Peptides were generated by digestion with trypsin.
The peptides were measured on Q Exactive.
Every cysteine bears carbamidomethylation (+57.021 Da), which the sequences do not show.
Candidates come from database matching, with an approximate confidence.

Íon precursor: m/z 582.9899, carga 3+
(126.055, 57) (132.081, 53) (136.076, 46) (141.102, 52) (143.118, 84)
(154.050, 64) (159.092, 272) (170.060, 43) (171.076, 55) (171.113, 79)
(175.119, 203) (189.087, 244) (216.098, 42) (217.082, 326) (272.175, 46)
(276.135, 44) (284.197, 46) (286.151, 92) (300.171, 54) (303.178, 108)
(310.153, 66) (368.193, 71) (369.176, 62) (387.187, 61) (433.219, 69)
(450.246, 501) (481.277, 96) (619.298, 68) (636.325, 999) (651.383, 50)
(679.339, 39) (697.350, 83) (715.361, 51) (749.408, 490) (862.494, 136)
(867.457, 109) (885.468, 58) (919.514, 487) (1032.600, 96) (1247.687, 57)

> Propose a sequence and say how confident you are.
SEIGLGGTLGLLWFQR
Match probability: 0.99

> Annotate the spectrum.
- y4, 636.33
- y3, 450.25
- y5, 749.41
- y7, 919.51
- b2, 217.08
- W immonium, 159.09
- a2, 189.09
- y1, 175.12
- y6, 862.49
- b10-18, 867.46
- y2, 303.18
- y8, 1032.60
- y2-17, 286.15
- int(IG-28), 143.12
- b8-18, 697.35
- int(IG), 171.11
- y3-17, 433.22
- y4-17, 619.30
- y4-17^2, 310.15
- b4-18, 369.18
- b4, 387.19
- b10, 885.47
- y11, 1247.69
- int(LW), 300.17
- b8, 715.36
- int(IGL), 284.20
- int(LW-28), 272.18
- int(FQ), 276.14
- int(GGT), 216.10

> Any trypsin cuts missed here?
None.